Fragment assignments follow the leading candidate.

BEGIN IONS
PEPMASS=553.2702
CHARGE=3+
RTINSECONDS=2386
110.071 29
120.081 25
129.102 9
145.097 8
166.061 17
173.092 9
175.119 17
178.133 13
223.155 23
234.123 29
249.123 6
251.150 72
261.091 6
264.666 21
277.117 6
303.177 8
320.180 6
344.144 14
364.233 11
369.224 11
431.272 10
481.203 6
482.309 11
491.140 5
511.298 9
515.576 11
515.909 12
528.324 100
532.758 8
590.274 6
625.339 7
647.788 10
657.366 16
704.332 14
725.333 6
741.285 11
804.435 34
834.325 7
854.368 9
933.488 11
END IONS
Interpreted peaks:
175.119: y1 +R
303.177: y2 +Q
431.272: y3 +K
528.324: y4 +P
264.666: y4^2
657.366: y5 +E
804.435: y6 +F
532.758: y8^2 +ME
590.274: y9^2 +D
647.788: y10^2 +D
704.332: y11^2 +I
515.576: y12^3 +H
251.150: b2 +LH
364.233: b3 +I
725.333: b6 +DDM
854.368: b7 +E
511.298: y4-17
320.180: y5-18^2
223.155: a2
249.123: int. EF-28
261.091: int. ME
277.117: int. EF
344.144: int. IDD
481.203: int. HIDD
491.140: int. DDME
110.071: immonium H
120.081: immonium F
515.909: y12^3 13C
Proposed sequence: LHIDDMEFEPKQR
Confidence: high
Mods: none
Precursor error: -2.5 ppm
Source protein: Vascular cell adhesion protein 1 (VCAM1, P19320)
Residues: 487-499
Species: Homo sapiens
Stretches of unproven order: none

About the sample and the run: Taxonomy: Homo sapiens. The protease here was trypsin. Fragmentation method: HCD.